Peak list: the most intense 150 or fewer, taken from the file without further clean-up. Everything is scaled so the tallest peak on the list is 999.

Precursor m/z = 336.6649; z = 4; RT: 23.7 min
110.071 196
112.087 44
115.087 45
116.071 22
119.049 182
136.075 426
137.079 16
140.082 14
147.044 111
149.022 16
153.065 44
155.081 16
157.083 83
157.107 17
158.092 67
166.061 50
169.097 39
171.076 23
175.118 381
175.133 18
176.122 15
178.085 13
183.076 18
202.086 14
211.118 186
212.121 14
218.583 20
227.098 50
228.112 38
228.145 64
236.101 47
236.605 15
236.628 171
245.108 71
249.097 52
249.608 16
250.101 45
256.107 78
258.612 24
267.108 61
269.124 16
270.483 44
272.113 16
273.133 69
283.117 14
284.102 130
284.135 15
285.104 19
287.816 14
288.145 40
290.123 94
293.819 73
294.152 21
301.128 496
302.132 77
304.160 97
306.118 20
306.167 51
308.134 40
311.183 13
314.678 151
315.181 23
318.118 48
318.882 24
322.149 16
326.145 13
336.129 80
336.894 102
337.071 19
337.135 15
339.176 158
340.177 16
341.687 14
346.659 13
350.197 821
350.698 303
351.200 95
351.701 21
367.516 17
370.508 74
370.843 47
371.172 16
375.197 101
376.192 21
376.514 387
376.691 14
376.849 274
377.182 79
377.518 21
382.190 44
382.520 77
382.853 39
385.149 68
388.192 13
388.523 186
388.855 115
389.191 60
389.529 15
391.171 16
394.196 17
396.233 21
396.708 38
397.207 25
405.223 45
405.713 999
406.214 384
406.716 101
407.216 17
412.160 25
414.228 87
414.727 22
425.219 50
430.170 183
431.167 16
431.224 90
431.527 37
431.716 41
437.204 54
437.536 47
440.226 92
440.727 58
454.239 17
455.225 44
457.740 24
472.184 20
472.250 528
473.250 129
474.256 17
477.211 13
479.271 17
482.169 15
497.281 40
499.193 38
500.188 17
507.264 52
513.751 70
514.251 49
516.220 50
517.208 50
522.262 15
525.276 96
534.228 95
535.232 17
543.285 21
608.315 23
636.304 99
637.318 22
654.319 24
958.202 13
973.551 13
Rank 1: YHESQARPAER
Probability: 99%
PTMs: none
Formula: C56H86N20O19
Theoretical neutral mass: 1342.6378 Da
Precursor error: -5.4 ppm
Share of listed intensity explained: 57%
From protein: Arginine-hydroxylase NDUFAF5, mitochondrial (NDUFAF5, Q5TEU4)
Organism: Homo sapiens
Peak assignments: y1 at 175.118, y2 at 304.160, y3 at 375.197, y4 at 472.250, y4^2+ at 236.628, y5^2+ at 314.678, y6^2+ at 350.197, y7^2+ at 414.228, y8^2+ at 457.740, y9^2+ at 522.262, y10^3+ at 394.196, b2 at 301.128, b3 at 430.170, y1-18 at 157.107, y1-17 at 158.092, y4-18 at 454.239, y4-17 at 455.225, y4-17^2+ at 228.112, y5-17^2+ at 306.167, y6-17^2+ at 341.687, y7-18^2+ at 405.223, y7-17^2+ at 405.713, y9-17^2+ at 513.751, b2-18 at 283.117, b3-18 at 412.160, b4-18 at 499.193, a2 at 273.133, int PA at 169.097, int AR at 228.145, int HE-18 at 249.097, int HE at 267.108, int ARPA at 396.233, imm. H at 110.071, imm. R-17 at 112.087, imm. Y at 136.075, imm. Y iso1 at 137.079, y1 iso1 at 176.122, b2 iso1 at 302.132, y5^2+ iso1 at 315.181, y6^2+ iso1 at 350.698, y6^2+ iso2 at 351.200, y6^2+ iso3 at 351.701, y7-17^2+ iso1 at 406.214, y7-17^2+ iso2 at 406.716, y7-17^2+ iso3 at 407.216, y7^2+ iso1 at 414.727, y4 iso1 at 473.250, y4 iso2 at 474.256, y9-17^2+ iso1 at 514.251

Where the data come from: This one is from Homo sapiens. The proteins were cleaved with trypsin. MS/MS fragmentation: HCD.